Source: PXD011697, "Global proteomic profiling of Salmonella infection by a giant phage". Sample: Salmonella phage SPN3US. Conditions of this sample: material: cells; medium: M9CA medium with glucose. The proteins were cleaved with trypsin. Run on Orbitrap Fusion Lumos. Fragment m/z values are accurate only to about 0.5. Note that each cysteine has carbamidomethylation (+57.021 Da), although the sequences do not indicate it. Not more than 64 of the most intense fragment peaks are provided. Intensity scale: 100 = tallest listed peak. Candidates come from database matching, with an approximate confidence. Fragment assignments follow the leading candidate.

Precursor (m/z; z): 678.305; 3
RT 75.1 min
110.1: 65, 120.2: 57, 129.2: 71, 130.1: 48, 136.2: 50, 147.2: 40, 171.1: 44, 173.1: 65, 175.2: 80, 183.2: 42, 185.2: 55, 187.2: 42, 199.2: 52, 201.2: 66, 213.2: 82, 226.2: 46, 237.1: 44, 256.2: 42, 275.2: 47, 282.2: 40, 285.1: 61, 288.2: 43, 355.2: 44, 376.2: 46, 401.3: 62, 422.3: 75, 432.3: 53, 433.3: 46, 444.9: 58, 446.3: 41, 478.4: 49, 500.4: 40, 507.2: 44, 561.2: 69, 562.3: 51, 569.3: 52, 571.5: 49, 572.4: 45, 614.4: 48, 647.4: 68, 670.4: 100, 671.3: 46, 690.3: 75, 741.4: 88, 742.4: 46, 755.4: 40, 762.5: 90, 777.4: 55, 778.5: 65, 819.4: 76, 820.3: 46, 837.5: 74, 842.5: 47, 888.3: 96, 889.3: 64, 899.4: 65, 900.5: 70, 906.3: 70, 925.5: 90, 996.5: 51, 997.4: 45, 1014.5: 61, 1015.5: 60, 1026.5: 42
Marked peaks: 147.2: y1 +K; 275.2: y3 +GA; 422.3: y4 +F; 569.3: y5 +F; 670.4: y6 +T; 741.4: y7 +A; 842.5: y8 +T; 899.4: y9 +G; 1014.5: y10 +D; 285.1: b2 +HM(ox); 432.3: b3 +F; 561.2: b4 +E; 690.3: b5 +E; 819.4: b6 +E; 906.3: b7 +S; 129.2: y1-H2O; 110.1: H immonium; 120.2: F immonium; 671.3: y6 iso1; 742.4: y7 iso1; 820.3: b6 iso1
Call: HM(ox)FEEESLDGTATFFGAK
Certainty: 99%
Theoretical neutral mass: 2031.8884 Da
Share of listed intensity explained: 36%
Cleavages seen: 15 of 17
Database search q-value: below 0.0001
Species: Salmonella phage
Order not shown by the fragments: H1-M2, G16-A17